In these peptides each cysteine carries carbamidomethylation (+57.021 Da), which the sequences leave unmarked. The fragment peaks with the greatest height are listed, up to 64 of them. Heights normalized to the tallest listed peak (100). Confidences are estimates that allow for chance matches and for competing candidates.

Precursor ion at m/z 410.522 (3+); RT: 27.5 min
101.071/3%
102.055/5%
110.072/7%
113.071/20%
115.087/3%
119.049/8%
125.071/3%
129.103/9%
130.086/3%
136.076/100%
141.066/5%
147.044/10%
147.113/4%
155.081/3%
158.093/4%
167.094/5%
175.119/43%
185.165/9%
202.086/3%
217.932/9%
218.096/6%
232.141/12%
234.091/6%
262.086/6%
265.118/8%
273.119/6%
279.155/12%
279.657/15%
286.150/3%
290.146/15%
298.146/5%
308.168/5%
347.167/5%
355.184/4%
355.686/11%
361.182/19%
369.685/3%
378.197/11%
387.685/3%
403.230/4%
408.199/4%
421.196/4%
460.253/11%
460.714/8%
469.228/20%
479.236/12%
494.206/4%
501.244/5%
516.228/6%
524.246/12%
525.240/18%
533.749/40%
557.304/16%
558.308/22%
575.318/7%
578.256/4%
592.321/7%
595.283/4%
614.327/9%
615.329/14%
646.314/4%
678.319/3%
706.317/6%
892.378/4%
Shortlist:
  YEREQYADR: 99%
Modifications: none; Molecular formula: C52H76N16O19; Calculated monoisotopic mass: 1228.5473 Da; Protein match: RNA-binding protein 4 (RBM4, Q9BWF3); Residues: 350-358; Taxon: Homo sapiens; Neutral mass: 1228.544 Da; Residues the ladder does not order: R3-E4
Fragment ions: 101.071 immonium Q, 102.055 immonium E, 136.076 immonium Y, 158.093 y1-NH3, 175.119 y1, 265.118 a2, 273.119 y2-NH3, 286.150 int ER, 290.146 y2, 361.182 y3, 460.714 y7-NH3(2+), 469.228 y7(2+), 524.246 y4, 525.240 y8-NH3(2+), 533.749 y8(2+), 578.256 b4, 678.319 a5, 706.317 b5

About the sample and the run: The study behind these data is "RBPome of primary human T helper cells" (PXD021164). Biological source: Homo sapiens. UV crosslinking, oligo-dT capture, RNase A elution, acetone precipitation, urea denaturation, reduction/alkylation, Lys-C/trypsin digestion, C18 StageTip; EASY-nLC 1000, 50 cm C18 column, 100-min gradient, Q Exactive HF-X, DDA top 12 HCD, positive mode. Conditions of this sample: material: CD4+ T helper cells (TH0 culture); treatment: UV crosslinking; extract: oligo-dT RNA interactome capture eluate, RNase treated. The proteins were cleaved with trypsin. The data were collected using HCD fragmentation.